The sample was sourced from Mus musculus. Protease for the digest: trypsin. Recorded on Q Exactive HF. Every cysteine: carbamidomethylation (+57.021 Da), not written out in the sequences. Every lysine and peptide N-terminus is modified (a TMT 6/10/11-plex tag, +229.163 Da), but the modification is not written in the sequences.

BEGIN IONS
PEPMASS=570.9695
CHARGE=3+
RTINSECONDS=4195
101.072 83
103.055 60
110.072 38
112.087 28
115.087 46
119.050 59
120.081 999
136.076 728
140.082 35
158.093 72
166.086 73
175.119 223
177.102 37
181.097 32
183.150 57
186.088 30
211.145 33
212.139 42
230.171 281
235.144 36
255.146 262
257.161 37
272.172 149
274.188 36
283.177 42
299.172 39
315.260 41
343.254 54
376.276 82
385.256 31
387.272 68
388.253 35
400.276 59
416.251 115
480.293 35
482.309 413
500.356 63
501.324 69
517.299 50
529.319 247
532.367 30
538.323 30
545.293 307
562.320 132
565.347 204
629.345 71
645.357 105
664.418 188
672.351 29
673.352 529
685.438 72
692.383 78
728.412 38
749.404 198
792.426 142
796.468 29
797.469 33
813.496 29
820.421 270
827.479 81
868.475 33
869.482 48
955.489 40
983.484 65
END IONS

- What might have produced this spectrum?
  WEQFYVM[+15.9949]PLPR
Estimated confidence: 99%

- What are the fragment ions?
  [(101.072, "Q immonium"), (112.087, "R-NH3 immonium"), (120.081, "F immonium"), (136.076, "Y immonium"), (158.093, "y(1)-NH3"), (175.119, "y(1)"), (183.150, "internal PL-CO"), (211.145, "internal PL"), (230.171, "cleaved tag"), (255.146, "y(2)-NH3"), (272.172, "y(2)"), (385.256, "y(3)"), (388.253, "a(1)"), (416.251, "b(1)"), (482.309, "y(4)"), (517.299, "a(2)"), (545.293, "b(2)"), (565.347, "y(5)-CH4SO"), (629.345, "y(5)"), (645.357, "a(3)"), (664.418, "y(6)-CH4SO"), (673.352, "b(3)"), (728.412, "y(6)"), (792.426, "a(4)"), (820.421, "b(4)"), (827.479, "y(7)-CH4SO"), (955.489, "a(5)"), (983.484, "b(5)")]
Probably mixed in: LGEYGFQNAILVR [z=3] - y(2) 274.188, y(3) 387.272, b(2) 400.276, y(4) 500.356, b(3) 529.319, y(6) 685.438, b(4) 692.383, b(5) 749.404, y(7) 813.496